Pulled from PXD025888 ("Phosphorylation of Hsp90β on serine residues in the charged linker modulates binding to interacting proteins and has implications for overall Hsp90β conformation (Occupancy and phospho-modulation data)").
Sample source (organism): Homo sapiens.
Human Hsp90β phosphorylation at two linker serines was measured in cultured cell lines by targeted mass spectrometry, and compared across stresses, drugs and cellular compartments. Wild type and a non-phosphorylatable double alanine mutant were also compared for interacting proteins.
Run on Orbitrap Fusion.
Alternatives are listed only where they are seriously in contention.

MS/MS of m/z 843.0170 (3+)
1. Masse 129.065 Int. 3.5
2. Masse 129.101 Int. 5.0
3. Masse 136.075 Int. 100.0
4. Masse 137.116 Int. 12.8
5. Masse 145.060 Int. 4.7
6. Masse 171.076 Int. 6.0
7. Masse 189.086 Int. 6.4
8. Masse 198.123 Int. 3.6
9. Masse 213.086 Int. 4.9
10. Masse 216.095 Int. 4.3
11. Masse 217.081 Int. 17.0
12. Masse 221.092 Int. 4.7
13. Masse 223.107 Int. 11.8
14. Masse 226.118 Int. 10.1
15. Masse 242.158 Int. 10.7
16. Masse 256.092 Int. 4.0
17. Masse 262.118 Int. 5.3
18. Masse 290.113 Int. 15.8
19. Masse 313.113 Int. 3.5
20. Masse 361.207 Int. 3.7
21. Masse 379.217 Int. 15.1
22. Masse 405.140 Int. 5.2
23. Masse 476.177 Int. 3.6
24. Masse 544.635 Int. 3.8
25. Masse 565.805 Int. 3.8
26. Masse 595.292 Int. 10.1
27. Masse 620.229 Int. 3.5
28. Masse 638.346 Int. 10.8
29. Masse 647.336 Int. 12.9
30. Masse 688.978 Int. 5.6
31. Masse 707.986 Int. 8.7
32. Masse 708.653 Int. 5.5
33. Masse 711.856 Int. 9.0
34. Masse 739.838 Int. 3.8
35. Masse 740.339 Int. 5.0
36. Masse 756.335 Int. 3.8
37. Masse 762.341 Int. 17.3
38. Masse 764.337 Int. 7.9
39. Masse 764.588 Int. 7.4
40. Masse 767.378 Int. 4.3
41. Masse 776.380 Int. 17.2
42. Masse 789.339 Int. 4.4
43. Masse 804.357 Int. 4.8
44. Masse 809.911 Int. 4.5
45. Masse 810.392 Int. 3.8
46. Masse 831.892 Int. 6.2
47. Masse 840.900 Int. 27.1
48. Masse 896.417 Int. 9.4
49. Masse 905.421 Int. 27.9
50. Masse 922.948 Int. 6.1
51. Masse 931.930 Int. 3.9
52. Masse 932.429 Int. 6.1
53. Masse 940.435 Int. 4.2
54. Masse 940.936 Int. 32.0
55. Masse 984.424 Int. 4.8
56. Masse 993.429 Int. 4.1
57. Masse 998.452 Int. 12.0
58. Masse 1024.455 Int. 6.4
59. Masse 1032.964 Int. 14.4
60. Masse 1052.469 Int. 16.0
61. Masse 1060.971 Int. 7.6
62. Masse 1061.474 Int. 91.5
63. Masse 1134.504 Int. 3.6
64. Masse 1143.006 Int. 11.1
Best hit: GSYGS(ph)DAEEEEYR(+10)QQLSEHSK(+8)
Estimated confidence: 99%
PTMs: phosphorylation on S5, a heavy SILAC label on R13 and a heavy SILAC label on K21
Elemental formula: C88[13C]12H150N23[15N]6O45P
Theoretical neutral mass: 2526.0303 Da
Precursor error: -0.4 ppm
Protein: Tight junction protein 2 (TJP2, Q9UDY2)
Organism: Homo sapiens
Residues whose order the peaks leave open: G1-S2, Y3-S5, R13-L16, S17-E18, S20-K21
Matched peaks:
136.075	imm. Y
137.116	y1-H2O
145.060	b2
189.086	internal SE-CO
217.081	internal SE
221.092	internal YG
242.158	y2
290.113	b3-H2O
361.207	y3-H2O
379.217	y3
565.805	y9++
595.292	y5
620.229	b7-H3PO4
647.336	y10++
711.856	y11++
767.378	y12-H2O++
776.380	y12++
831.892	y13-H2O++
840.900	y13++
896.417	y14-H2O++
905.421	y14++
931.930	y15-H2O++
932.429	y15-NH3++
940.936	y15++
998.452	y16++
1032.964	y17-H3PO4++
1061.474	y18-H3PO4++
1143.006	y19-H3PO4++